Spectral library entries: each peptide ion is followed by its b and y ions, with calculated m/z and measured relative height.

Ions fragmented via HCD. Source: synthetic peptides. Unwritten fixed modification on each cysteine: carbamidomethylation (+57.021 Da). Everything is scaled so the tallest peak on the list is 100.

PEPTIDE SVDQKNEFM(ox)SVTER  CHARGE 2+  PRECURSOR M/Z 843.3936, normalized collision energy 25
175.119 10 y1
187.108 12 b2
405.209 14 y3
558.288 13 b5
591.310 12 y5
628.801 27 y10²⁺
692.830 100 y11²⁺
738.345 10 y6
750.343 77 y12²⁺
801.374 27 b7
885.413 24 y7
1014.456 31 y8
1128.499 95 y9
1256.594 10 y10

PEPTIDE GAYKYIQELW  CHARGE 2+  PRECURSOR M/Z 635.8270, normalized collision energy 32
129.066 6 b2
205.097 100 y1
292.129 9 b3
318.181 29 y2
412.719 7 b7²⁺
420.224 11 b4
477.240 7 b8²⁺
583.287 27 b5
696.372 43 b6
824.430 27 b7
953.473 67 b8
1066.557 21 b9

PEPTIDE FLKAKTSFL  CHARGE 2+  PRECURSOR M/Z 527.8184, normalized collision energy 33
132.102 21 y1
261.160 18 b2
279.170 18 y2
366.202 1 y3
388.737 4 b7²⁺
397.742 33 y7²⁺
454.284 14 y8²⁺
460.292 10 b4
462.271 5 b8²⁺
467.250 4 y4
588.387 3 b5
595.345 18 y5
666.382 49 y6
689.434 5 b6
776.466 25 b7
794.477 100 y7
907.561 10 y8
923.535 6 b8

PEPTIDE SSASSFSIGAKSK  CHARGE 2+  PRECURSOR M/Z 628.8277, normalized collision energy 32
147.113 30 y1
175.071 38 b2
234.145 18 y2
246.108 20 b3
333.140 14 b4
362.240 10 y3
420.173 8 b5
462.761 14 y9²⁺
490.298 65 y5
506.277 37 y10²⁺
541.796 18 y11²⁺
585.312 24 y12²⁺
603.382 26 y6
690.414 71 y7
837.483 59 y8
924.515 69 y9
1011.547 100 y10
1082.584 31 y11